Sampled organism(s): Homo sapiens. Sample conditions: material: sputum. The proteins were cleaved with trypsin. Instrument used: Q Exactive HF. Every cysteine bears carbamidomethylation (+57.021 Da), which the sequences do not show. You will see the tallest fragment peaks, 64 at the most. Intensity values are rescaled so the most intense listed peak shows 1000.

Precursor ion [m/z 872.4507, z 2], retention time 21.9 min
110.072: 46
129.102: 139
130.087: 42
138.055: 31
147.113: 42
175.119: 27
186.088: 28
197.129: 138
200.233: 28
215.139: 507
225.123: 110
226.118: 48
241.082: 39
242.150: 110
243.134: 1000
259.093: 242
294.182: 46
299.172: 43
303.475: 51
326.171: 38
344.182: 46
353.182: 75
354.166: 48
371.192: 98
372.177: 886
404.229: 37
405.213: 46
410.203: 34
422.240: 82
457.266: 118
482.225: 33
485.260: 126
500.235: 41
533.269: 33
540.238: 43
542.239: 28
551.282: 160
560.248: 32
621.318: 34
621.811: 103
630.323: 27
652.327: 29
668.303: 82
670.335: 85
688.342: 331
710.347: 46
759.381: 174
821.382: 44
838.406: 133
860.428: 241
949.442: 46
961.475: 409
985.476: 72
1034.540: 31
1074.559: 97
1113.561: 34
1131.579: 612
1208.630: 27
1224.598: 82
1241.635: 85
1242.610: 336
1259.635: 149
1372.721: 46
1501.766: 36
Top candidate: IEEIQGLTTAHEQFK
Probability: 99%
Lower-ranked matches: none
Molecular formula: C77H122N20O26
Theoretical neutral mass: 1742.8839 Da
Share of listed intensity explained: 87%
From protein: Alpha-actinin-1 (ACTN1, P12814)
Residues: 541-555
Protein's organism: Homo sapiens
Stretches of unproven order: I1-E2
Interpreted peaks:
y1 147.113
y2 294.182
y3 422.240
y4 551.282
y5 688.342
y6 759.381
y7 860.428
y8 961.475
y9 1074.559
y10 1131.579
y11 1259.635
y11^2+ 630.323
y12 1372.721
y13 1501.766
b2 243.134
b3 372.177
b4 485.260
b6 670.335
y1-18 129.102
y1-17 130.087
y3-18 404.229
y3-17 405.213
y4-18 533.269
y10-18 1113.561
y11-18 1241.635
y11-17 1242.610
y11-18^2+ 621.318
y11-17^2+ 621.811
b2-18 225.123
b3-18 354.166
b6-18 652.327
a2 215.139
a3 344.182
a4 457.266
int QG 186.088
int EE-18 241.082
int IQ 242.150
int EE 259.093
int IQG 299.172
int EIQ-18 353.182
int EIQ 371.192
int EEIQ 500.235
int HEQF 542.239
immonium H 110.072